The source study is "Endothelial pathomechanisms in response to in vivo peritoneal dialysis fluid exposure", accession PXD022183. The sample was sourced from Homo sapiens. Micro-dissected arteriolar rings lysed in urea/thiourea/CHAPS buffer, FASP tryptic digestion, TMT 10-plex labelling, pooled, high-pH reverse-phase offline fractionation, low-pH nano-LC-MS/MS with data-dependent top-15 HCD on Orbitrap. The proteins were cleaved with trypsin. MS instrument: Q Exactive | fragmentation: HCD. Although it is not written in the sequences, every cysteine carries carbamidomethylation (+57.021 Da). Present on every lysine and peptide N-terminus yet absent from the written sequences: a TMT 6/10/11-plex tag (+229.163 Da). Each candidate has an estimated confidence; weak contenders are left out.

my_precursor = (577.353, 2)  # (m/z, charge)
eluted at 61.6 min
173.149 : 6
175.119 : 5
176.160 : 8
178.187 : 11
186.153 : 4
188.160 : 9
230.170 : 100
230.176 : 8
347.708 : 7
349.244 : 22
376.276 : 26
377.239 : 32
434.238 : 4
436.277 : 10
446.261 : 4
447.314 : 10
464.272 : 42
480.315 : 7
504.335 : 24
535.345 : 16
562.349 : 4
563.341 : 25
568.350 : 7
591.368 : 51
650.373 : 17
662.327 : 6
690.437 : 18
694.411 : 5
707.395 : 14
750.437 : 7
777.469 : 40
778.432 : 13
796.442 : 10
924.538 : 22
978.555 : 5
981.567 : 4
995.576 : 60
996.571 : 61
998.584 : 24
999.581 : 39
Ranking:
1) FSVSGAK | very strong
Mods: only the fixed ones
Elemental formula: C47[13C]8H90N10[15N]2O14
Bonds covered: 6 of 6
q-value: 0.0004
Source protein: Neuroblast differentiation-associated protein AHNAK (AHNAK, Q09666)
Protein positions: 439-445
Precursor neutral mass: 1152.691 Da
Marked peaks: 230.170: whole tag; 349.244: a1; 376.276: y1; 377.239: b1; 436.277: a2; 446.261: b2-H2O; 447.314: y2; 464.272: b2; 504.335: y3; 535.345: a3; 563.341: b3; 568.350: p-H2O++; 591.368: y4; 650.373: b4; 690.437: y5; 707.395: b5; 750.437: a6; 777.469: y6; 778.432: b6